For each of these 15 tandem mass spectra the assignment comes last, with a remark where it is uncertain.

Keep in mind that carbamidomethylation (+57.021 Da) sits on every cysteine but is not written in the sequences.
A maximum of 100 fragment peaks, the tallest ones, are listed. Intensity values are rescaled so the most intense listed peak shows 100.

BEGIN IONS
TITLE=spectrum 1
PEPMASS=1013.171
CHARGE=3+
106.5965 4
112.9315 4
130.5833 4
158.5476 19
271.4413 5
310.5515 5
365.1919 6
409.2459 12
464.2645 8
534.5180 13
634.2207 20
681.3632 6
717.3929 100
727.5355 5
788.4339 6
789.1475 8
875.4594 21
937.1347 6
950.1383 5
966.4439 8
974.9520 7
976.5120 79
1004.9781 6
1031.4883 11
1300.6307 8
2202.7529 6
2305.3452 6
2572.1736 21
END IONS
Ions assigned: y7 = 717.3929 | y8 = 788.4339 | y9 = 875.4594 | b21-NH3++ = 966.4439 | b21++ = 974.9520 | y10 = 976.5120 | b22++ = 1031.4883 | y13-NH3 = 1300.6307
Suggested sequence: FSGFGSGAGGKPLEGLSNGNNITSAPPFASAK
Confidence: 60%

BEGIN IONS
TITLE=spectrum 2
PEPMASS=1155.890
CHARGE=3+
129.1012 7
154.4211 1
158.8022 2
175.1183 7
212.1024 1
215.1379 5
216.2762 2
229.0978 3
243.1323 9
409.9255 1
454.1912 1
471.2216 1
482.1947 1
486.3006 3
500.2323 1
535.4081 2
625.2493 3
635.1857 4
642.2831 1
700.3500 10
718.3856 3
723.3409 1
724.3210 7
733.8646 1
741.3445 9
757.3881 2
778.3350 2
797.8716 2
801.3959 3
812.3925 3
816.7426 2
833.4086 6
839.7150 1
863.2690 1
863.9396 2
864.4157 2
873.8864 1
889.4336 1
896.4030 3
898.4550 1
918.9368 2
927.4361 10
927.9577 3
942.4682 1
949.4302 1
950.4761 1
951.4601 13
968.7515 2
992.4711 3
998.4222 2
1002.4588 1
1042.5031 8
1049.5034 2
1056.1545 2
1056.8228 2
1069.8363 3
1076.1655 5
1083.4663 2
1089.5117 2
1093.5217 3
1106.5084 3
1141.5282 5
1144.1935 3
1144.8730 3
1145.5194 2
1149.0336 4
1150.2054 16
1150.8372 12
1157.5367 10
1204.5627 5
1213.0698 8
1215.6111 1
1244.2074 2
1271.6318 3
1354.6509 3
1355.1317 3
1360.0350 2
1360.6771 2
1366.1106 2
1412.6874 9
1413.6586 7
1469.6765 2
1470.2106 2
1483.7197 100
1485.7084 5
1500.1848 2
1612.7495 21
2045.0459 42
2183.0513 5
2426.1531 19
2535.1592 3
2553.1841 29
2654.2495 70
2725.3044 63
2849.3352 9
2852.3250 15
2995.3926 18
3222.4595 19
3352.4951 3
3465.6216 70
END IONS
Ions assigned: y1 = 175.1183 | a2 = 215.1379 | b2 = 243.1323 | b5-NH3 = 454.1912 | b5 = 471.2216 | y4 = 486.3006 | internal-EQLE = 500.2323 | b7-NH3 = 625.2493 | b7 = 642.2831 | y6 = 718.3856 | b8-H2O = 723.3409 | b8-NH3 = 724.3210 | y12-NH3++ = 733.8646 | b8 = 741.3445 | y13-H2O++ = 797.8716 | b9 = 812.3925 | y7 = 833.4086 | b10-NH3 = 896.4030 | y15-NH3++ = 918.9368 | y15++ = 927.4361 | y19++ = 1149.0336 | parent-NH3+++ = 1150.2054 | y20-NH3++ = 1204.5627 | y20++ = 1213.0698 | y10 = 1271.6318 | y23-NH3++ = 1354.6509 | b25-NH3++ = 1366.1106 | y24++ = 1412.6874 | b15 = 1483.7197 | b16 = 1612.7495 | y18 = 2183.0513 | y21-H2O = 2535.1592 | y21 = 2553.1841 | y22 = 2654.2495 | y23 = 2725.3044 | y26 = 2995.3926 | y30 = 3352.4951 | parent = 3465.6216
Suggested sequence: IEGGNGNVATQQNSLEQLEPDYFKDMTPTIR
Confidence: 99%

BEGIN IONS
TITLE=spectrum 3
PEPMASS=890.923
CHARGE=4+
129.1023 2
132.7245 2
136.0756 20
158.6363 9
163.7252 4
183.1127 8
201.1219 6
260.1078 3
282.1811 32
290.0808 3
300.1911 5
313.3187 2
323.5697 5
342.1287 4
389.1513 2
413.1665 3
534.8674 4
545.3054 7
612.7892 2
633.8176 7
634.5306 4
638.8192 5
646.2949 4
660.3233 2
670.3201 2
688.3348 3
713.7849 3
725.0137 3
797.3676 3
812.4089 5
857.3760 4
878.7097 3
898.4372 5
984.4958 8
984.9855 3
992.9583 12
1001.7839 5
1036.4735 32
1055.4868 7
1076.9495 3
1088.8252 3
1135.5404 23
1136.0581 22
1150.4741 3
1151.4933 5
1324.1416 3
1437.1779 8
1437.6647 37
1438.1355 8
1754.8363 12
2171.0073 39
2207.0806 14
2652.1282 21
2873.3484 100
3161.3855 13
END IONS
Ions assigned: imm Y = 136.0756 | b2-H2O = 183.1127 | b2 = 201.1219 | internal-VC = 260.1078 | b3-H2O = 282.1811 | internal-CE = 290.0808 | b3 = 300.1911 | internal-PED = 342.1287 | internal-VCE = 389.1513 | b6-H2O = 670.3201 | b6 = 688.3348 | y14++ = 812.4089 | y17++ = 992.9583 | y18++ = 1036.4735 | y20++ = 1135.5404 | y23++ = 1324.1416 | y25++ = 1437.1779 | y15 = 1754.8363 | y19 = 2171.0073 | y25 = 2873.3484
Suggested sequence: VTVVCEPEDYVVVSTEMQSSESKDTSLETRR
Confidence: 90%

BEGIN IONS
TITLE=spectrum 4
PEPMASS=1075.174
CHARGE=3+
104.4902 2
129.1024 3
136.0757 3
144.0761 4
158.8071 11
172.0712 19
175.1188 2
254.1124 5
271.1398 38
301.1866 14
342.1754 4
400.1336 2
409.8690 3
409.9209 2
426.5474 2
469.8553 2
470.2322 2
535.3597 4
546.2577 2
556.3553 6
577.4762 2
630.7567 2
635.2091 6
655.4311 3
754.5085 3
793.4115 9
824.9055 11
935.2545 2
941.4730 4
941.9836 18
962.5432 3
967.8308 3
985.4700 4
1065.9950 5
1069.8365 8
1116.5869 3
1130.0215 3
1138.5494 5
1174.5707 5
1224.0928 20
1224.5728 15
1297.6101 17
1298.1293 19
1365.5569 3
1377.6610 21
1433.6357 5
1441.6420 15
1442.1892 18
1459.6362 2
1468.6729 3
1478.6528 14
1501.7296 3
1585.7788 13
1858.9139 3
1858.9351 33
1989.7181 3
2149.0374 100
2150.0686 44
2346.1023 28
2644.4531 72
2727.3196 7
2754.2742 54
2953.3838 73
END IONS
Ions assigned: y1-H2O = 129.1024 | a2 = 144.0761 | b2 = 172.0712 | b3-NH3 = 254.1124 | b3 = 271.1398 | y3 = 301.1866 | b4 = 342.1754 | b5 = 470.2322 | y5 = 556.3553 | y6 = 655.4311 | y14++ = 824.9055 | y21++ = 1224.0928 | y22++ = 1297.6101 | b12 = 1365.5569 | y23++ = 1377.6610 | y25-NH3++ = 1468.6729 | y13 = 1501.7296 | y16 = 1858.9351 | y20 = 2346.1023 | y23 = 2754.2742 | y25 = 2953.3838
Suggested sequence: NGVAQCFTAQCQPLFCNQDETVVRVPGK
Confidence: 90%

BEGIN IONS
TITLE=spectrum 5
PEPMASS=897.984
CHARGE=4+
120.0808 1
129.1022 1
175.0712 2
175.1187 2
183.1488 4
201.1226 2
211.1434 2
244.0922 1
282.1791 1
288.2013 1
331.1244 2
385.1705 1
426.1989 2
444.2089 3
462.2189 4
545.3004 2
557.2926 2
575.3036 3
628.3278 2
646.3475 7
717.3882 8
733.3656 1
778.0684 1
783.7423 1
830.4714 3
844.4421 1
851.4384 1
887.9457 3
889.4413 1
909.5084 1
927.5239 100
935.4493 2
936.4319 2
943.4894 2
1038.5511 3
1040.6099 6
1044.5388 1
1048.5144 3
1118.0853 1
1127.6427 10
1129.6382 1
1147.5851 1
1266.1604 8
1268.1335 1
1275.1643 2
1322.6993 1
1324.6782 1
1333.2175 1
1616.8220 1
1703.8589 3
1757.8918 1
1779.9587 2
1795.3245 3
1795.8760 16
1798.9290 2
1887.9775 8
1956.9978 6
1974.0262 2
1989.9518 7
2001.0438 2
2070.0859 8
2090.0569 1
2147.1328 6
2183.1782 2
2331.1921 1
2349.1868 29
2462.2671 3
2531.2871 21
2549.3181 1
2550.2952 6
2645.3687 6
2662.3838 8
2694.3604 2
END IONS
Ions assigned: b2 = 175.0712 | y1 = 175.1187 | internal-LP-CO = 183.1488 | internal-SL = 201.1226 | internal-LP = 211.1434 | b3-H2O = 244.0922 | internal-PIA = 282.1791 | y2 = 288.2013 | b4-H2O = 331.1244 | b5-H2O = 444.2089 | b5 = 462.2189 | y4 = 545.3004 | b6-H2O = 557.2926 | b6 = 575.3036 | b7-H2O = 628.3278 | b7 = 646.3475 | y6 = 717.3882 | b8 = 733.3656 | b24+++ = 783.7423 | y7 = 830.4714 | y8-H2O = 909.5084 | y8 = 927.5239 | b21++ = 1038.5511 | y9 = 1040.6099 | y10 = 1127.6427 | b26-H2O++ = 1266.1604 | b26++ = 1275.1643 | b27-H2O++ = 1322.6993 | b22 = 2147.1328 | b24-H2O = 2331.1921 | b24 = 2349.1868 | b25 = 2462.2671 | b26-H2O = 2531.2871 | b26 = 2549.3181 | b27-NH3 = 2645.3687 | b27 = 2662.3838
Suggested sequence: SSSSLLASPGHISVKEPTPSIASDISLPIATQELR
Confidence: 90%

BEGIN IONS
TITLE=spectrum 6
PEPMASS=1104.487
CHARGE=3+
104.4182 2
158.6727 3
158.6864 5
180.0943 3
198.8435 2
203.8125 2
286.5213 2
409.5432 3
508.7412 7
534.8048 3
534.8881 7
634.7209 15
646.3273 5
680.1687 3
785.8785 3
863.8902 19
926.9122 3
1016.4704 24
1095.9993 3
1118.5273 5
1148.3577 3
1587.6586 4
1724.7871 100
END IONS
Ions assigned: y10++ = 508.7412 | y6 = 646.3273 | y19++ = 926.9122 | y10 = 1016.4704 | b15 = 1587.6586 | y18 = 1724.7871
Suggested sequence: LEEGVASDEEAEEAQPGSGPSPEPEGSPPAHPQ
Confidence: 60%

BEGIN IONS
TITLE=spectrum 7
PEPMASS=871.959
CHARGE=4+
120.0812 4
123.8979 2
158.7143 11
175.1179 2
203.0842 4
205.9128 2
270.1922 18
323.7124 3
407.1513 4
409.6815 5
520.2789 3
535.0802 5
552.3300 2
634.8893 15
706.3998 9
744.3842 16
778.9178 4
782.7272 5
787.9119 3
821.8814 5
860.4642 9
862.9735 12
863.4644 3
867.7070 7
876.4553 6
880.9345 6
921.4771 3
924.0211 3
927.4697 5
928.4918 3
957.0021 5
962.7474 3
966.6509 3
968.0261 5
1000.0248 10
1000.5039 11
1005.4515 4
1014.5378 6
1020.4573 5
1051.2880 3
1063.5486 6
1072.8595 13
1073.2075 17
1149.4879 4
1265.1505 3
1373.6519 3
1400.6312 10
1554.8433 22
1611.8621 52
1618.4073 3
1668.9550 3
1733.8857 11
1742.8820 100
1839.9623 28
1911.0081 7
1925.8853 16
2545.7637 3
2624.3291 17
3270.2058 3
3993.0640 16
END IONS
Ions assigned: imm F = 120.0812 | y1 = 175.1179 | b2 = 270.1922 | b6 = 552.3300 | b8 = 706.3998 | b16++ = 744.3842 | b17++ = 787.9119 | b10 = 860.4642 | y16++ = 862.9735 | parent-NH3++++ = 867.7070 | b19++ = 880.9345 | b20-H2O++ = 928.4918 | b21-H2O++ = 957.0021 | b12 = 1014.5378 | y20++ = 1063.5486 | y14 = 1554.8433 | y15 = 1611.8621 | b19-H2O = 1742.8820 | y17 = 1839.9623 | y18 = 1911.0081
Suggested sequence: RIPGAGPGPGPGPTFQSADLGPTLM[Oxidation]TRPGQPALTR
Confidence: 85%

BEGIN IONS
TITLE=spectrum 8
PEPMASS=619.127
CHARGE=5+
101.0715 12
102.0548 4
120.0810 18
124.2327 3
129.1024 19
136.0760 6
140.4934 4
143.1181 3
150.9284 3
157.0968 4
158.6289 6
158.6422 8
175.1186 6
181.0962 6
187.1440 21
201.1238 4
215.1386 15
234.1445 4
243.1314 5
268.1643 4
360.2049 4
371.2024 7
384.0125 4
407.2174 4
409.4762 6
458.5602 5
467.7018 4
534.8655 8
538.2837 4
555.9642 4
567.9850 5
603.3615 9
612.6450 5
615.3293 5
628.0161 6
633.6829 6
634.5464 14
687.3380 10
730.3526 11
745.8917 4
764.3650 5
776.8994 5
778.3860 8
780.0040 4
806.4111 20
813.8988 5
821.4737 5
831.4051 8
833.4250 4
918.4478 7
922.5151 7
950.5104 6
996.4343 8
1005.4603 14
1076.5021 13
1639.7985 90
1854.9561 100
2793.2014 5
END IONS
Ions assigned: a1 = 101.0715 | y1-H2O = 129.1024 | y2 = 234.1445 | y3 = 371.2024 | y13+++ = 458.5602 | y5 = 615.3293 | y13++ = 687.3380 | y6 = 730.3526 | y7 = 831.4051 | b18-NH3++ = 950.5104 | y9 = 1005.4603 | y10 = 1076.5021
Suggested sequence: QDDRPPLTSLLSKPAVPTVASSTDMLHSK
Confidence: 90%

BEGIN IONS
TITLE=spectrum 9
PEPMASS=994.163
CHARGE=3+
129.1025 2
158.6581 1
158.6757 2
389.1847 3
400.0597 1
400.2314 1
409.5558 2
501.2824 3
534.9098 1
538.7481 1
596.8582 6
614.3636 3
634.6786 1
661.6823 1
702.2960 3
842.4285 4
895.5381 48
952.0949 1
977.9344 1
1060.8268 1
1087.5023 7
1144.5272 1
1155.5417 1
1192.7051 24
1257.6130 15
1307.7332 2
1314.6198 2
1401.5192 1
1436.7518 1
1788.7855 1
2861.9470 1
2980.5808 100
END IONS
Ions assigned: y3 = 400.2314 | y4 = 501.2824 | y11++ = 596.8582 | y5 = 614.3636 | y8 = 895.5381 | b18-H2O++ = 977.9344 | b9 = 1087.5023 | b10 = 1144.5272 | y11 = 1192.7051 | b11 = 1257.6130 | y12 = 1307.7332 | b12 = 1314.6198 | b16 = 1788.7855
Suggested sequence: KTQEQDEEVGLGTEEDPSLPALLTQPR
Confidence: 90%

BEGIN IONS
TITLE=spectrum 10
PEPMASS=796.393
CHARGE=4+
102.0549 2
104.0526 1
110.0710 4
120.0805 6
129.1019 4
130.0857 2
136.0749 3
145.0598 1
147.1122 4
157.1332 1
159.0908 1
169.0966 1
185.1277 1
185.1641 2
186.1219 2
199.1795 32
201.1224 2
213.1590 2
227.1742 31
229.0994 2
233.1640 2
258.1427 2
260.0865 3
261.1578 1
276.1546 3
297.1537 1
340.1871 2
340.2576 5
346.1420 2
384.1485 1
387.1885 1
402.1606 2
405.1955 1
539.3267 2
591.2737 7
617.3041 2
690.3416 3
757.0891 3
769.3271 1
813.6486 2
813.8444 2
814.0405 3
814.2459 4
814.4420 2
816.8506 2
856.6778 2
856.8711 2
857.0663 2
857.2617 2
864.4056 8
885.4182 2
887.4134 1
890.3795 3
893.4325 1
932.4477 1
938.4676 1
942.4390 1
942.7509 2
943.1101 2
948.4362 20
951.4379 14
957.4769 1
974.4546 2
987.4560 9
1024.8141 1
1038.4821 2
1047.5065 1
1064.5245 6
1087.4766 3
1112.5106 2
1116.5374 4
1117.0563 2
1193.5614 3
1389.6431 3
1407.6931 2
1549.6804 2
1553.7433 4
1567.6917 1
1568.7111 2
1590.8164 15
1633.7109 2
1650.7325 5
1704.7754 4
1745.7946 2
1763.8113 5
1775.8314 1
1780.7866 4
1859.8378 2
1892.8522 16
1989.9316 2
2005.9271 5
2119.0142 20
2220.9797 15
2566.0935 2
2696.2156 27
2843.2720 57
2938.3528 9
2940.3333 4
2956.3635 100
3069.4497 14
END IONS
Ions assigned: imm E = 102.0549 | imm H = 110.0710 | imm F = 120.0805 | y1-H2O = 129.1019 | y1-NH3 = 130.0857 | imm Y = 136.0749 | internal-GS = 145.0598 | y1 = 147.1122 | imm W = 159.0908 | a2 = 199.1795 | internal-LS = 201.1224 | b2 = 227.1742 | internal-IF-CO = 233.1640 | y2-H2O = 258.1427 | internal-IF = 261.1578 | y2 = 276.1546 | b3 = 340.2576 | y3-H2O = 387.1885 | y3 = 405.1955 | y4 = 591.2737 | y5 = 690.3416 | y7 = 864.4056 | y24+++ = 948.4362 | y8 = 951.4379 | y9 = 1064.5245 | y10 = 1193.5614 | y12 = 1407.6931 | y14 = 1704.7754 | b15 = 1775.8314 | b18 = 2119.0142 | y23 = 2696.2156 | y24 = 2843.2720 | y25-H2O = 2938.3528 | y25 = 2956.3635 | y26 = 3069.4497
Suggested sequence: LLIFGSYDREANVHCTLELSSSVWEEK
Confidence: 99%

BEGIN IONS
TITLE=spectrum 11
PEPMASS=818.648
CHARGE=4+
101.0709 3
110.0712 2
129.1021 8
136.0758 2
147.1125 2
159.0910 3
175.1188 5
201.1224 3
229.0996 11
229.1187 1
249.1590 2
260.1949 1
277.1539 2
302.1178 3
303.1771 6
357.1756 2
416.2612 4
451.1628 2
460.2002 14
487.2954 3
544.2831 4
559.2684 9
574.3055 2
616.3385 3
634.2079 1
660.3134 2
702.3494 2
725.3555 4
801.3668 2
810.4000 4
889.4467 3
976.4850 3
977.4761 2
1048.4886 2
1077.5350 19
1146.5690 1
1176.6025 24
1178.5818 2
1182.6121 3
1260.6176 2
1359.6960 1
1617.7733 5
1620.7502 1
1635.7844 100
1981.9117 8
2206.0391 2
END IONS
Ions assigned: imm Q = 101.0709 | imm H = 110.0712 | y1 = 175.1188 | y6 = 544.2831 | y8 = 702.3494 | y31+++ = 1048.4886 | b10 = 1182.6121
Suggested sequence: KLETLLHSMEVAQNGMAKEDGTGESAGGSPAR
Confidence: 60%

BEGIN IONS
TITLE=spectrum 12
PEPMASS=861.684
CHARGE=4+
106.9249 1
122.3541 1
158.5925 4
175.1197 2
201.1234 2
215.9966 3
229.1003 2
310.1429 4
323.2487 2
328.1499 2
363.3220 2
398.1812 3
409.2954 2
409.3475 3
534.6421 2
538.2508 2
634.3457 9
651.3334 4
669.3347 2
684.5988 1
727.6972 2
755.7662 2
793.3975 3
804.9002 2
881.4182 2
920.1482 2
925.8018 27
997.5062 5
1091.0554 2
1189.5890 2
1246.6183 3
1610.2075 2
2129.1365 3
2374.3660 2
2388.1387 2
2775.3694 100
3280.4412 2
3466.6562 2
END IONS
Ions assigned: y1 = 175.1197 | a2 = 201.1234 | internal-PET = 328.1499 | internal-PWN = 398.1812 | b5-H2O = 538.2508 | b6-H2O = 651.3334 | b6 = 669.3347 | y23+++ = 793.3975 | y26+++ = 925.8018 | y23++ = 1189.5890 | y24++ = 1246.6183 | y26 = 2775.3694
Suggested sequence: DLPETIPWNPTPSMGGPGTPDSRPPFLSRPAR
Confidence: 60%

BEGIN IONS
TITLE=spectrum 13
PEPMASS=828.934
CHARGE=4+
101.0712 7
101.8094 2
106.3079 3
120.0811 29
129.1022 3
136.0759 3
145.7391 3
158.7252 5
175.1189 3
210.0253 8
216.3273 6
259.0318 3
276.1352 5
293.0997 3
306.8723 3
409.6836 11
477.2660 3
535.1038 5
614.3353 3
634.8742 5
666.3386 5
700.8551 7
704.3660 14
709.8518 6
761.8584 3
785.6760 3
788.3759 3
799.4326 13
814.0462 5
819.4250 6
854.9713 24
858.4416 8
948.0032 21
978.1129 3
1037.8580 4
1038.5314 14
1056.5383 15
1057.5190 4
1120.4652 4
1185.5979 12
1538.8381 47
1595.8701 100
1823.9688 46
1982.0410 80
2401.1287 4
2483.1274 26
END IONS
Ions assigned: imm Q = 101.0712 | imm F = 120.0811 | y1 = 175.1189 | internal-FQ = 276.1352 | y11++ = 614.3353 | b9 = 704.3660 | y16++ = 854.9713 | b11 = 858.4416 | y18++ = 948.0032 | b13-H2O = 1038.5314 | b13 = 1056.5383 | b14-H2O = 1185.5979 | y14 = 1538.8381 | y15 = 1595.8701 | y17 = 1823.9688 | y19 = 1982.0410
Suggested sequence: IPGAGPGPGPGPTFQSADLGPTLMTRPGQPALTR
Confidence: 90%

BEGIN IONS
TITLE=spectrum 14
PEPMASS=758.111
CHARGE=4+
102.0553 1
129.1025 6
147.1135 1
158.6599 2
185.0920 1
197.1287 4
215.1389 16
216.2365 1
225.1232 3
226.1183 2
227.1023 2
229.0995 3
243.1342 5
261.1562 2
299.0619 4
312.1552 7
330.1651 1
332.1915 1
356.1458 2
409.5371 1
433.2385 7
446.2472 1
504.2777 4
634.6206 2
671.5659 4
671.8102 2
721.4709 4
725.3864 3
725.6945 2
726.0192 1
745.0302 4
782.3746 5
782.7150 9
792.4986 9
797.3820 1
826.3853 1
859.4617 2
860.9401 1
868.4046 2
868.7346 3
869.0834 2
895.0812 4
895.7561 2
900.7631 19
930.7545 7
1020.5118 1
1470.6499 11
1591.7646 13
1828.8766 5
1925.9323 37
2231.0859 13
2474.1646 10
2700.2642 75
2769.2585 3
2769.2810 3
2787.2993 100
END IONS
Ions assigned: a1 = 102.0553 | internal-SP = 185.0920 | internal-PV = 197.1287 | a2 = 215.1389 | b2-H2O = 225.1232 | internal-PE = 227.1023 | b2 = 243.1342 | b3-H2O = 312.1552 | b3 = 330.1651 | internal-PEE = 356.1458 | y8++ = 446.2472 | y21+++ = 782.3746 | y21+++ iso1 = 782.7150 | y23+++ = 868.4046 | y23+++ iso1 = 868.7346 | y24+++ = 900.7631 | y14 = 1591.7646 | y20 = 2231.0859 | y22 = 2474.1646 | y24 = 2700.2642 | y25-H2O = 2769.2810 | y25 = 2787.2993
Suggested sequence: EISPEENGPEEVKPVDEMETDLKTTGR
Confidence: 90%

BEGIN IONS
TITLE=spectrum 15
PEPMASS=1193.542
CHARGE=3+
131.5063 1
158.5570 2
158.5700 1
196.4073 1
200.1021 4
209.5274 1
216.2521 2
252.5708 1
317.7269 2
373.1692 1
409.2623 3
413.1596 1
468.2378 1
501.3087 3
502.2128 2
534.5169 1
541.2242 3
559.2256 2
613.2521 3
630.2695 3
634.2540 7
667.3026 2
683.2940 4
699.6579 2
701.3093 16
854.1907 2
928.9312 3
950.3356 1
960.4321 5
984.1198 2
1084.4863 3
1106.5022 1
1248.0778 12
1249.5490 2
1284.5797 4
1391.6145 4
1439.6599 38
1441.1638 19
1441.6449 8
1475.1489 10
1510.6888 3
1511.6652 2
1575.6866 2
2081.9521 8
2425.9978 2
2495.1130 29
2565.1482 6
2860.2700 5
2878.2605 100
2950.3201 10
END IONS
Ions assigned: b2 = 200.1021 | internal-TEAA = 373.1692 | b4-NH3 = 413.1596 | y4 = 501.3087 | b5-H2O = 541.2242 | b5 = 559.2256 | b6-NH3 = 613.2521 | b6 = 630.2695 | b7-H2O = 683.2940 | b7 = 701.3093 | y17++ = 928.9312 | b11 = 1084.4863 | y20++ = 1106.5022 | y23++ = 1248.0778 | y27++ = 1439.6599 | y28++ = 1475.1489 | y29++ = 1510.6888 | b16-H2O = 1575.6866 | y23 = 2495.1130 | y27-H2O = 2860.2700 | y27 = 2878.2605
Suggested sequence: AQETEAAPSQAPADEPEPESAAAQSQENQDTRPK
Confidence: 60%

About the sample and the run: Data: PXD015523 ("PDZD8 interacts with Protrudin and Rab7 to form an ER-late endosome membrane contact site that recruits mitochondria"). The biological material was derived from Homo sapiens. Proteins were proteolysed with trypsin. The instrument was Q Exactive Plus. Peaks come from MaxQuant's processed lists, in which most multiply charged fragments are given as 1+.